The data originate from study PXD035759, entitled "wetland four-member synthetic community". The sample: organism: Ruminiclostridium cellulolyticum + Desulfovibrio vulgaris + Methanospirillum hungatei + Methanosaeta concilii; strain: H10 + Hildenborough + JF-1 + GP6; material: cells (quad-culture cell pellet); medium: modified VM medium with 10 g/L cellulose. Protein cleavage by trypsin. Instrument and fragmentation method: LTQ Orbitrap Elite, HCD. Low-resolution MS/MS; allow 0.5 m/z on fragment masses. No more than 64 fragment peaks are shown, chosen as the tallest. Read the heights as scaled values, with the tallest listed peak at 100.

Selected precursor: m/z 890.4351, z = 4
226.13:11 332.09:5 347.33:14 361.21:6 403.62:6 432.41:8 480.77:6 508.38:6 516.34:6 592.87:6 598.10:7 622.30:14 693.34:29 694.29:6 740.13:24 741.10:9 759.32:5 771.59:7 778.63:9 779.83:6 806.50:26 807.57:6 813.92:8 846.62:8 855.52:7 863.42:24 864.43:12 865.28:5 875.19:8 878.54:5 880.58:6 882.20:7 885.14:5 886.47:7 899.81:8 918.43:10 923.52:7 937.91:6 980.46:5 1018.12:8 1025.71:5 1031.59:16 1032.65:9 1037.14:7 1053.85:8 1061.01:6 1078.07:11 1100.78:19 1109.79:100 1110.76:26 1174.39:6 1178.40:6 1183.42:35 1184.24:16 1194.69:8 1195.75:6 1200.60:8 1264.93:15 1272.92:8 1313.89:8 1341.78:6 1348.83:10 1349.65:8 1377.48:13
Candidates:
  HGITVNAIGPAYFPSEM[Oxidation]TDDILANEDFHNLIK	99%
Calculated monoisotopic mass: 3557.7137 Da
Precursor mass error: -0.7 ppm
Share of listed intensity explained: 62%
Bond coverage: 12 of 31
From protein: Short-chain dehydrogenase/reductase SDR (Ccel_2618, B8I6V4)
Taxon: Ruminiclostridium cellulolyticum
Neutral mass: 3557.711 Da
Fragment annotation:
347.33,b7++
432.41,b9++
480.77,b10++
516.34,b11++
622.30,b6
693.34,b7
694.29,b7 13C
740.13,y19+++
806.50,b8
807.57,b8 13C
863.42,b9
864.43,b9 13C
886.47,y7
918.43,y24+++
1031.59,b11
1032.65,b11 13C
1061.01,y18++
1100.78,b30+++ or y19-H2O++
1109.79,y19++
1183.42,y20++
1194.69,b12
1195.75,b12 13C
1200.60,y10
1264.93,y21++
1272.92,b24++
1341.78,b13
1348.83,y23++
1377.48,y24++